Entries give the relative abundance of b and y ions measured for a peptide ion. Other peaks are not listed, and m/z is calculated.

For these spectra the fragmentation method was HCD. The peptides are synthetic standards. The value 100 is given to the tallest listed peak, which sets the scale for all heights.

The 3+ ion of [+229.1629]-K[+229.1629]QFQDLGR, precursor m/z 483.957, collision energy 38
175.1190 34 y1
232.1404 5 y2
294.2177 11 b1^2
345.2245 88 y3
358.2470 17 b2^2
431.7812 12 b3^2
460.2514 6 y4
495.8105 12 b4^2
553.3240 100 b5^2
587.4281 2 b1
588.3100 4 y5
609.8660 5 b6^2
638.3767 12 b7^2
735.3784 5 y6
863.4370 4 y7

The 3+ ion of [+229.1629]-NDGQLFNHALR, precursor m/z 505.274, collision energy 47
175.1190 74 y1
248.6532 19 y4^2
288.2030 23 y2
305.6746 2 y5^2
344.2131 47 b1
359.2401 48 y3
379.2088 1 y6^2
459.2401 100 b2
496.2990 22 y4
516.2615 68 b3
610.3420 19 y5
644.3201 69 b4
757.4042 17 b5
870.4944 2 y7
904.4726 1 b6
1018.5155 1 b7

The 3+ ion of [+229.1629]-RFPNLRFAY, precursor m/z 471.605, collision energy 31
182.0812 100 y1
193.6393 40 b1^2
253.1183 20 y2
267.1735 16 b2^2
372.7213 20 b4^2
386.2713 14 b1
429.2634 24 b5^2
440.7374 10 y7^2
507.3139 18 b6^2
556.2878 26 y4
616.3667 4 b8^2
669.3719 52 y5
783.4148 40 y6
880.4676 68 y7
1027.5360 18 y8

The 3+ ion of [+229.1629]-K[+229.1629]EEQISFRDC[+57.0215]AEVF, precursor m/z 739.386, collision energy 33
166.0863 48 y1
265.1547 21 y2
294.2177 10 b1^2
358.7390 24 b2^2
423.2603 40 b3^2
487.2896 43 b4^2
543.8316 31 b5^2
587.3476 21 b6^2
587.4281 2 b1
660.8818 10 b7^2
716.4707 2 b2
796.4459 14 b9^2
845.5133 5 b3
876.4612 5 b10^2
896.3931 2 y7
911.9797 12 b11^2
973.5718 5 b4
976.5010 100 b12^2
1026.0353 17 b13^2
1043.4615 5 y8
1130.4935 14 y9
1243.5776 7 y10
1371.6361 2 y11

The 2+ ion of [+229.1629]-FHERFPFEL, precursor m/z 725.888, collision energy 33
132.1019 2 y1
261.1445 3 y2
377.2386 34 b1
400.2242 32 b4^2
408.2129 3 y3
473.7585 19 b5^2
505.2657 19 y4
514.2975 15 b2
522.2849 7 b6^2
537.7720 5 y8^2
595.8190 32 b7^2
643.3401 23 b3
652.3341 21 y5
660.3403 100 b8^2
799.4412 9 b4
808.4352 16 y6
937.4778 14 y7
946.5096 7 b5
1074.5367 34 y8

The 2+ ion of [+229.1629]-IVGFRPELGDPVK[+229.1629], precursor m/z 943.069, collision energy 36
343.2543 11 b1
376.2757 39 y1
442.3227 9 b2
475.3441 3 y2
499.3441 3 b3
572.3969 93 y3
646.4125 3 b4
657.3744 30 b10^2
687.4238 1 y4
705.9008 2 b11^2
744.4453 2 y5
802.5137 7 b5
857.5294 4 y6
1028.6090 7 b7
1083.6248 8 y8
1198.7146 2 b9
1313.7415 100 b10
1443.8157 2 y11
1509.8627 2 b12
1542.8842 2 y12

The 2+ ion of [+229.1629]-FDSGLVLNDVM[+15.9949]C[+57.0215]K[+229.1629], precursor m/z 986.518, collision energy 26
492.2656 100 b2
749.4031 33 b5
782.4102 67 y4
848.4716 67 b6
1124.5641 33 y7
1190.6255 33 b9

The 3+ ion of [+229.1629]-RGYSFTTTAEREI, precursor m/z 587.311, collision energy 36
132.1019 9 y1
193.6393 7 b1^2
222.1500 6 b2^2
347.1977 30 b4^2
359.6901 6 y6^2
386.2713 4 b1
417.2456 33 y3
420.7319 37 b5^2
471.2558 57 b6^2
521.7796 35 b7^2
534.2720 26 y9^2
546.2882 35 y4
572.3034 46 b8^2
607.8220 43 b9^2
617.3253 85 y5
672.3433 46 b10^2
693.3881 11 b4
718.3730 100 y6
819.4207 83 y7
840.4565 13 b5
920.4683 41 y8
1067.5367 7 y9
1154.5688 4 y10

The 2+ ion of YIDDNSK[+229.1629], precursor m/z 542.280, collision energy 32
277.1547 8 b2
376.2757 12 y1
463.3078 14 y2
577.3507 23 y3
692.3776 16 y4
807.4046 100 y5
920.4886 5 y6

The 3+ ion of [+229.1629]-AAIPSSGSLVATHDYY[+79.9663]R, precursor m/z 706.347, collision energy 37
175.1190 24 y1
301.2073 7 b1
372.2444 29 b2
417.1525 22 y5^2
418.1486 3 y2
467.6764 13 y6^2
485.3285 100 b3
503.1949 10 y7^2
552.7291 6 y8^2
581.2119 30 y3
669.4133 12 b5
696.2389 27 y4
756.4453 7 b6
813.4668 9 b7
816.8563 3 y14^2
833.2978 23 y5
900.4988 37 b8
934.3455 17 y6
971.9611 10 b16^2
1005.3826 25 y7
1013.5829 12 b9
1104.4510 15 y8

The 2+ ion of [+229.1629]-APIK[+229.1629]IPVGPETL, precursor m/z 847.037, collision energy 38
132.1019 4 y1
233.1496 9 y2
301.2073 100 b1
398.2601 6 b2
459.2449 19 y4
511.3441 12 b3
516.2664 24 y5
539.8730 15 b6^2
589.4073 87 b7^2
615.3348 4 y6
617.9180 46 b8^2
696.9368 3 y11^2
712.3876 43 y7
730.9657 39 b10^2
781.4895 13 b11^2
868.6021 64 b4
981.6861 43 b5
1078.7389 4 b6
1177.8073 12 b7
1182.7295 3 y9
1234.8287 7 b8
1392.8663 16 y11

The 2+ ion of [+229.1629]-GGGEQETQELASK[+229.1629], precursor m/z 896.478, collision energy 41
287.1917 36 b1
344.2131 25 b2
376.2757 79 y1
401.2346 36 b3
463.3078 97 y2
503.2925 12 y7^2
530.2772 100 b4
534.3448 76 y3
647.4290 51 y4
658.3358 79 b5
776.4716 28 y5
787.3784 89 b6
888.4260 44 b7
904.5301 14 y6
1005.5778 18 y7
1016.4846 49 b8
1134.6204 8 y8
1145.5272 74 b9
1258.6113 26 b10
1262.6790 3 y9
1329.6484 12 b11
1416.6804 5 b12

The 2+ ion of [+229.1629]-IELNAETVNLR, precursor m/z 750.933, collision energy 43
175.1190 100 y1
288.2030 21 y2
343.2543 54 b1
402.2459 16 y3
472.2969 89 b2
501.3144 8 y4
585.3809 37 b3
602.3621 33 y5
699.4238 64 b4
731.4046 10 y6
770.4610 41 b5
802.4418 15 y7
899.5035 47 b6
916.4847 23 y8
1000.5513 21 b7
1029.5687 29 y9
1158.6113 28 y10